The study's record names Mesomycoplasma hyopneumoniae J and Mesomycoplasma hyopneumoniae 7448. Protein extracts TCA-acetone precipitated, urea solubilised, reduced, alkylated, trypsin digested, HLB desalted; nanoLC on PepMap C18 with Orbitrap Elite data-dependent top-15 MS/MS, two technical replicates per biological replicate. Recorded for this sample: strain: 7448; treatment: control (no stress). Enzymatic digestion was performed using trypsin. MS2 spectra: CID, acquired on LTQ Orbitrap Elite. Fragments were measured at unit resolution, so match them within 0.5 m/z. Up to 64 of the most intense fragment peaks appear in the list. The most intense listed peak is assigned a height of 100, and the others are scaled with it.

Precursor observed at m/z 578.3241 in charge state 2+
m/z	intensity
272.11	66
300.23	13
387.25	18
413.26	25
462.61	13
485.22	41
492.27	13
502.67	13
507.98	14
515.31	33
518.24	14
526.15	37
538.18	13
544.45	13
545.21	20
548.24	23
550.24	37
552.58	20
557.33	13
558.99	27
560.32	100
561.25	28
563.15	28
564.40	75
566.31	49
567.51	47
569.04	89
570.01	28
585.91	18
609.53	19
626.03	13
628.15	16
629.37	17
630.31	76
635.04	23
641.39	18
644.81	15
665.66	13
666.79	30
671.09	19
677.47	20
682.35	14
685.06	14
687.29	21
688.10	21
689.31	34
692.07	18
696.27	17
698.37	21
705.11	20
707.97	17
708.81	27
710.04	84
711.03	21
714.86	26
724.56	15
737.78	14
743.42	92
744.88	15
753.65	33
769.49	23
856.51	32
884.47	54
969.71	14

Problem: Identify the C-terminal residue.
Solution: Residue: arginine (R).

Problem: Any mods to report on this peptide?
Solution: Negative.

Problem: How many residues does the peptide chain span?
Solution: Residue count: 11.

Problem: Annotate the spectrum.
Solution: 387.25 (y_3 +DPR), 515.31 (y_5 +GA), 630.31 (y_6 +D), 743.42 (y_7 +I), 856.51 (y_8 +I), 485.22 (y_9 2+ +L), 300.23 (b_3 +SVL), 413.26 (b_4 +I), 641.39 (b_6 +ID), 698.37 (b_7 +G), 769.49 (b_8 +A), 884.47 (b_9 +D), 272.11 (y_2 or a_3), 569.04 (p-H2O 2+)

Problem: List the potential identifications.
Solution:
1. SVLIIDGADPR	99%

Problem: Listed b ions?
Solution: b3, b4, b6, b7, b8 and b9.